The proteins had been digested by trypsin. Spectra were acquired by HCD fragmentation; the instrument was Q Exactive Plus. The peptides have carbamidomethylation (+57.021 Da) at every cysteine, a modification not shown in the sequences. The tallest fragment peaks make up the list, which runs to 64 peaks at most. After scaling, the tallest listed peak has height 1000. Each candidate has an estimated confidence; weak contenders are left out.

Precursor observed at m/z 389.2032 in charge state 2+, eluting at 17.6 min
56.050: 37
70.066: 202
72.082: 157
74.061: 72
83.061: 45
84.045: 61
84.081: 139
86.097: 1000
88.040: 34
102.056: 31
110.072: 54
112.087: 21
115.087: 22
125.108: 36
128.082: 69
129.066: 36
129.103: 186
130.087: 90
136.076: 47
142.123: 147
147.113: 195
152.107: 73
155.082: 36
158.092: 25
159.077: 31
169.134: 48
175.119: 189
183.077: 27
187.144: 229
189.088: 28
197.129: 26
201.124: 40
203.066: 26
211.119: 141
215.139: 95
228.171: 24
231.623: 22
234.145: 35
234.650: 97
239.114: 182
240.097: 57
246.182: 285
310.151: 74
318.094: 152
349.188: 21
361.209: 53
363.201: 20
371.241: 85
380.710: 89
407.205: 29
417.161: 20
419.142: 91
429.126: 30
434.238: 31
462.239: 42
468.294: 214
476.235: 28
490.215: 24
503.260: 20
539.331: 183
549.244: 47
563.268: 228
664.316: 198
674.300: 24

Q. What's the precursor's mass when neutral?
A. (m/z − 1.00728) × 2 = 776.392 Da.

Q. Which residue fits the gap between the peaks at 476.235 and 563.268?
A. The residue mass of serine (S) is 87.032, which matches the gap of 87.033.

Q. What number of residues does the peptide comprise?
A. Residues: 7.

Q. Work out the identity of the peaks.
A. 147.11 -> y1; 246.18 -> y2; 361.21 -> y3; 476.24 -> y4; 563.27 -> y5; 664.32 -> y6; 215.14 -> b2; 129.10 -> y1-18; 130.09 -> y1-17; 228.17 -> y2-18; 197.13 -> b2-18; 187.14 -> a2; 189.09 -> int TS; 203.07 -> int SD; 318.09 -> int SDD; 417.16 -> int SDDV; 419.14 -> int TSDD; 72.08 -> immonium V; 74.06 -> immonium T; 84.08 -> immonium K-17; 86.10 -> immonium L/I; 88.04 -> immonium D

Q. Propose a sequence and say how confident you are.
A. LTSDDVK
Chance of being right: 0.99

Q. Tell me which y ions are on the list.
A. y1, y2, y3, y4, y5 and y6.